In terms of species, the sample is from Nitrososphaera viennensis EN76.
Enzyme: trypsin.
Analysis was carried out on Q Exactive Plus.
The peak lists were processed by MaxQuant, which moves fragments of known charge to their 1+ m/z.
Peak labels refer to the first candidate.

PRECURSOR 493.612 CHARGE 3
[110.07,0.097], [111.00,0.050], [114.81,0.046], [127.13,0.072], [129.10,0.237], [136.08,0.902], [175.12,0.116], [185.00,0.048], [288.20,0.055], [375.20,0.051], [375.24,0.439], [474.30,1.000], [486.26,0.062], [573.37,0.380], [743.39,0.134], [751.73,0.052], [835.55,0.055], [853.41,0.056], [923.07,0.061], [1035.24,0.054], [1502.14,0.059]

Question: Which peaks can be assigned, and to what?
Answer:
175.12  y1 +R
288.20  y2 +I
375.24  y3 +S
474.30  y4 +V
573.37  y5 +V
486.26  b4
743.39  b7 +IGS
136.08  imm. Y

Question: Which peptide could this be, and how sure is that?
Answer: {"LKEDIGSYVVSIR": "confident"}

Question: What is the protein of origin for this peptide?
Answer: Putative phosphoesterase, DHHA1 (NVIE_010490, A0A060HIY7), residues 334 to 346.

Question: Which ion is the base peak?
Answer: At m/z 474.30 the ion is y4, which denotes the last 4 residues (VSIR), charge 1+.